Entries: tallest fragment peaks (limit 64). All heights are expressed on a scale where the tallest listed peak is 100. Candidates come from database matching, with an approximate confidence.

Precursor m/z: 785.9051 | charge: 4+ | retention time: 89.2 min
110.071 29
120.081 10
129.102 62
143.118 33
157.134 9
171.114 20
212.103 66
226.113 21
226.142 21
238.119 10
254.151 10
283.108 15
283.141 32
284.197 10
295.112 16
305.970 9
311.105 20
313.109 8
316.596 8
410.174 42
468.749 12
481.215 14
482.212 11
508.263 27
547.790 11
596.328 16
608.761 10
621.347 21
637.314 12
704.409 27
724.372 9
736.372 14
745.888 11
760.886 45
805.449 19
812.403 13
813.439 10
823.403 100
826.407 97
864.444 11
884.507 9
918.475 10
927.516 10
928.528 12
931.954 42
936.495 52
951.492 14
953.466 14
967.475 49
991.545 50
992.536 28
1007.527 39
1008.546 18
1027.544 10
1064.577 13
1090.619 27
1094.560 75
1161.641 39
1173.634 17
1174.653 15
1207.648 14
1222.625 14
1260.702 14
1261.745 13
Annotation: 110.071: H immonium | 129.102: y1-18 | 143.118: int VA-28 | 171.114: int VA | 212.103: int PN | 283.141: y2-17 | 468.749: y8^2+ | 508.263: y4 | 547.790: y10^2+ | 596.328: b12^2+ | 621.347: y5 | 736.372: y6 | 760.886: b15^2+ | 813.439: b8 | 823.403: y7 | 826.407: b16^2+ | 918.475: y8-18 | 931.954: b18^2+ | 936.495: y8 | 967.475: b19^2+ | 1007.527: y9 | 1094.560: y10 | 1173.634: b12-18 | 1207.648: y11
Possible peptides:
1) KVADALTNAVAHVDDMPNALSALSDLHAH[+15.9949]K | very low
2) KVADALTNAVAHVDDMPNALSALSDLH[+15.9949]AHK | very low
Positional isomers that this scan does not fully resolve.
Neutral mass: 3139.591 Da

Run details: The material is from Homo sapiens. Conditions of this sample: material: hemodialysis membrane eluate; clinical group: end stage renal disease; treatment: hemodialysis; extract: chaotropic buffer elution; time: day 5; method: Orbitrap Exploris 480 with FAIMS. Digestion protease: trypsin. For these spectra the fragmentation method was HCD.